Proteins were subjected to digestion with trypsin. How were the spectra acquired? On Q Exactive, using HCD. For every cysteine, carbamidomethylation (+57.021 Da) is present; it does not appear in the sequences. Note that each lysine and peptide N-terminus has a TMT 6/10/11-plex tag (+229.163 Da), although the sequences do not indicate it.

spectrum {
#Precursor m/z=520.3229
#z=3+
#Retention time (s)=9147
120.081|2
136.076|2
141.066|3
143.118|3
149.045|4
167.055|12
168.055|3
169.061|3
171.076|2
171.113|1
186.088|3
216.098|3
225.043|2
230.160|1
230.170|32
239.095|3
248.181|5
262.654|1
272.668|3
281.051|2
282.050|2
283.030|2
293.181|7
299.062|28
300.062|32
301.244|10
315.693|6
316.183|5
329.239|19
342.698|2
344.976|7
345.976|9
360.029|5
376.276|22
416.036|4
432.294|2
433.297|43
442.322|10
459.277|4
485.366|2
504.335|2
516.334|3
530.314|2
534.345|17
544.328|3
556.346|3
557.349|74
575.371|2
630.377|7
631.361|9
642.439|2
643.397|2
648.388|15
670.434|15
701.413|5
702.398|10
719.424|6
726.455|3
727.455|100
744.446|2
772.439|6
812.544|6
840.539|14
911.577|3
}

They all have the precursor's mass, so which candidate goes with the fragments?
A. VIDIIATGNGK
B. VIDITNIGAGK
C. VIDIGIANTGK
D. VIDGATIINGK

It's C: VIDIGIANTGK. Matched ions (b and y): 6 for A, 7 for B, 12 for C and 5 for D.

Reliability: 99%
Peak annotations:
internal IG-CO 143.118
internal IG 171.113
internal AN 186.088
internal NT 216.098
intact tag 230.170
a1 301.244
y4-H2O^2 315.693
y4-NH3^2 316.183
b1 329.239
y1 376.276
y2 433.297
b2 442.322
y3-H2O 516.334
y3 534.345
b3 557.349
y4-H2O 630.377
y4-NH3 631.361
a4 642.439
y4 648.388
b4 670.434
y5-H2O 701.413
y5-NH3 702.398
y5 719.424
b5 727.455
a6 812.544
b6 840.539
b7 911.577